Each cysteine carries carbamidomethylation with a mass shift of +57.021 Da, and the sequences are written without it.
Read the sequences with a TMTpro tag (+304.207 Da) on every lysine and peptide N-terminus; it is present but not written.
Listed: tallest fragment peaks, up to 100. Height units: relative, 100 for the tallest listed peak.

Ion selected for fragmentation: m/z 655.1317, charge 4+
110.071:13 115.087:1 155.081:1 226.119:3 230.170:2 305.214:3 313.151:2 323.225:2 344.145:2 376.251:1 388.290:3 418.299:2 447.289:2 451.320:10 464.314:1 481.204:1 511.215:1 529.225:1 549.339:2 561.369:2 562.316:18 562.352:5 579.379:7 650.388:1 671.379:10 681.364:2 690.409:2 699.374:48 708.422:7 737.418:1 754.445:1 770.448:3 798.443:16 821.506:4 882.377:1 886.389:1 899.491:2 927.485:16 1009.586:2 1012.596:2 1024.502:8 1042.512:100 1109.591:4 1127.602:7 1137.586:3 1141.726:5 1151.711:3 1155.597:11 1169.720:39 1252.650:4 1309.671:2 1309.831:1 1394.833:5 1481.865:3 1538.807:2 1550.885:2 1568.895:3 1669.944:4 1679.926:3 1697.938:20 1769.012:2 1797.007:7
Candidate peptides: {"LMTSKPQSSEVLEQK": 0.99}
Modified residues: only the fixed ones | Theoretical neutral mass: 2616.4978 Da | Mass error: -0.0 ppm | Matched intensity: 33% | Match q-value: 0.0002 | From protein: NADH:ubiquinone oxidoreductase subunit V3 (Ndufv3, G3V644) | Location: 237-251
Peak annotations: 305.214: tag ion; 313.151: int PQS; 418.299: b1; 451.320: y1; 529.225: int PQSSE; 549.339: b2; 561.369: y2-H2O; 562.352: y2-NH3; 579.379: y2; 650.388: b3; 690.409: y3-H2O; 708.422: y3; 737.418: b4; 821.506: y4; 1141.726: a5; 1151.711: b5-H2O; 1169.720: b5; 1394.833: b7; 1481.865: b8; 1550.885: b9-H2O; 1568.895: b9; 1669.944: a10; 1679.926: b10-H2O; 1697.938: b10; 1769.012: a11; 1797.007: b11

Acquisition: Organism(s): Rattus norvegicus. Sample details: material: hippocampus; time: aged (70 weeks old at start); tmt mix: ethanol gavage and water gavage rats; fraction: 12. The protease here was trypsin. For these measurements the instrument was Q Exactive HF.